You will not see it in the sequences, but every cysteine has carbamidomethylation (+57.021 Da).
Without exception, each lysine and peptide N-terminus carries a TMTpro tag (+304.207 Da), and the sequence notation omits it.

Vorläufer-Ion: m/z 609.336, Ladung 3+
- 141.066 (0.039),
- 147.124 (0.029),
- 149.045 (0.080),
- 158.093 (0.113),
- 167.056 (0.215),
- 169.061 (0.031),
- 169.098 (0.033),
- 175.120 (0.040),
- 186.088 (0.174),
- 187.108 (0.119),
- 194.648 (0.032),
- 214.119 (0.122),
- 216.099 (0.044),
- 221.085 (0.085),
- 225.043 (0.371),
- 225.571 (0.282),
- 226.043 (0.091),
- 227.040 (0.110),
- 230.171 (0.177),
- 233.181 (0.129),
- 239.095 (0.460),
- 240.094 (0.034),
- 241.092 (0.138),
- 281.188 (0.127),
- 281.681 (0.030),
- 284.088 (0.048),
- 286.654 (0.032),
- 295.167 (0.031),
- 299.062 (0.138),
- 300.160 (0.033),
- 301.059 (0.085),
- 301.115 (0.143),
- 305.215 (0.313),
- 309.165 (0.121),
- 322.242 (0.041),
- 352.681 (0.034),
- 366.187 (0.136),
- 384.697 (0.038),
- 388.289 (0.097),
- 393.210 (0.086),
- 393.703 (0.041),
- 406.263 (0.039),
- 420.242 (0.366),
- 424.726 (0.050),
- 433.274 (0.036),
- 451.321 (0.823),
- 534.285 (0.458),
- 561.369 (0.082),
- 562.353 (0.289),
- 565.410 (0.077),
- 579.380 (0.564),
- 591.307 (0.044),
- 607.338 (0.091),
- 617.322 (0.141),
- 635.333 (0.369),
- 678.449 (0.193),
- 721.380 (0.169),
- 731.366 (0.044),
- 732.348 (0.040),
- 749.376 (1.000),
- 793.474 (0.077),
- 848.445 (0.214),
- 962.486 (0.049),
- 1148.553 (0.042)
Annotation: internal NA-CO = 158.093; internal NA = 186.088; internal NV = 214.119; internal NT = 216.099; y2-NH3(2+) = 281.681; internal NAD = 301.115; intact tag = 305.215; b1 = 420.242; y1 = 451.321; b2 = 534.285; y2-H2O = 561.369; y2-NH3 = 562.353; y2 = 579.380; a3 = 607.338; b3-H2O = 617.322; b3 = 635.333; y3 = 678.449; a4 = 721.380; b4-H2O = 731.366; b4-NH3 = 732.348; b4 = 749.376; y4 = 793.474; b5 = 848.445; b6 = 962.486; b8 = 1148.553
Candidate peptides:
1. DNTNVNADVQK - 99%
Theoretical neutral mass: 1824.9827 Da
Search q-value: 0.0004

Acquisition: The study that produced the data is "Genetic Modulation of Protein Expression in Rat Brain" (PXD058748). Source species: Rattus norvegicus. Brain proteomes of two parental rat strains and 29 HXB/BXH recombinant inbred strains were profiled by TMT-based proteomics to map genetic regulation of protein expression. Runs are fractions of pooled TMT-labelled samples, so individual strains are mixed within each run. Recorded for this sample: material: whole brain. Digestion enzyme: trypsin. How were the spectra acquired? On Orbitrap Fusion, using HCD.